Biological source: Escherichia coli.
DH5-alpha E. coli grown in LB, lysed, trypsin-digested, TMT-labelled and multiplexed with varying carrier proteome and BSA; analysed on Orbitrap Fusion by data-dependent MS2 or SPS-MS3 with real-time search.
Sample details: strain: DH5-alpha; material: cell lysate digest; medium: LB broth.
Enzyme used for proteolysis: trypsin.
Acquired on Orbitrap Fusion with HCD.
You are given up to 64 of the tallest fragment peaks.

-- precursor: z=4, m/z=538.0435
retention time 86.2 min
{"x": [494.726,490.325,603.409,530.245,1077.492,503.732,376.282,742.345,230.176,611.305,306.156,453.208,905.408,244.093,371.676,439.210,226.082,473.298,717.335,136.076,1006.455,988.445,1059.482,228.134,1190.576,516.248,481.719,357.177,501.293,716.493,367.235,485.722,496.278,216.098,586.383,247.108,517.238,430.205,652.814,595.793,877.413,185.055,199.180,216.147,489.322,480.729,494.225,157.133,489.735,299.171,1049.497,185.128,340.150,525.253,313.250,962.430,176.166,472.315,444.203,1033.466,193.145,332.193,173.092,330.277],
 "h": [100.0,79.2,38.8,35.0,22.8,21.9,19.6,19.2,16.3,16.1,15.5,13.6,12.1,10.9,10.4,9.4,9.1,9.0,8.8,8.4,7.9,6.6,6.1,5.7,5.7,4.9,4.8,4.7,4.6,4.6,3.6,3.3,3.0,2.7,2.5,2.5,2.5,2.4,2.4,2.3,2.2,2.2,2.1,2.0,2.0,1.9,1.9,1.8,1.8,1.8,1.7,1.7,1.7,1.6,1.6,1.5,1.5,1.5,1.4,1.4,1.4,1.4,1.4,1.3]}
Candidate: (tmt)-HEDMYTAINELINK(tmt)
P(correct): 0.99
Modifications: a TMT 6/10/11-plex tag on the N-terminus and a TMT 6/10/11-plex tag on K14; Monoisotopic mass: 2148.1291 Da; Matched intensity: 87%; Bonds covered: 13 of 13; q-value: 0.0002; Protein match: Ribosome-associated factor Y (yfiA, P0AD51); Species: Escherichia coli; Neutral mass: 2148.145 Da
What each peak is:
376.282 y1
490.325 y2
603.409 y3
716.493 y4
367.235 b1
496.278 b2
611.305 b3
306.156 b3 2+
742.345 b4
371.676 b4 2+
905.408 b5
453.208 b5 2+
1006.455 b6
503.732 b6 2+
1077.492 b7
1190.576 b8
595.793 b8 2+
652.814 b9 2+
717.335 b10 2+
472.315 y2-H2O
473.298 y2-NH3
586.383 y3-NH3
444.203 b5-H2O 2+
988.445 b6-H2O
494.726 b6-H2O 2+
1059.482 b7-H2O
530.245 b7-H2O 2+
877.413 a5
1049.497 a7
157.133 internal AI-CO
173.092 internal TA
185.128 internal AI
216.098 internal NE-CO
226.082 internal NE-H2O
228.134 internal IN
244.093 internal NE
299.171 internal AIN
357.177 internal INE
136.076 imm Y